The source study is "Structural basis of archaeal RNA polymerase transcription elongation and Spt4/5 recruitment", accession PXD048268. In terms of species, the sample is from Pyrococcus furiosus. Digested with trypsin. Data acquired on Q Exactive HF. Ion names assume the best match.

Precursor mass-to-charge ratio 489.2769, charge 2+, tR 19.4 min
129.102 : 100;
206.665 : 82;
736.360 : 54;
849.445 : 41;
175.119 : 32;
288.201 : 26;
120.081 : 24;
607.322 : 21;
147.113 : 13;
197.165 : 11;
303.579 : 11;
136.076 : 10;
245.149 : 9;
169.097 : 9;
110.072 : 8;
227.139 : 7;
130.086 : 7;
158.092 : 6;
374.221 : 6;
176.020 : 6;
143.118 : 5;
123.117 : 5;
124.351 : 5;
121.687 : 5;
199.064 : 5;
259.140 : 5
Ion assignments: 158.092 y1-NH3+, 175.119 y1+, 259.140 y2-NH3+, 607.322 y5+, 736.360 y6+, 849.445 y7+
Best match: KIESMITR
Confidence: 0.99
Intensity explained: 31% | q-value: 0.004 | Source protein: Flavoprotein (PF0751, Q8U2S9) | Residues: 367-374 | Species: Pyrococcus furiosus | Precursor neutral mass: 976.539 Da | Residues whose order the peaks leave open: S4-T7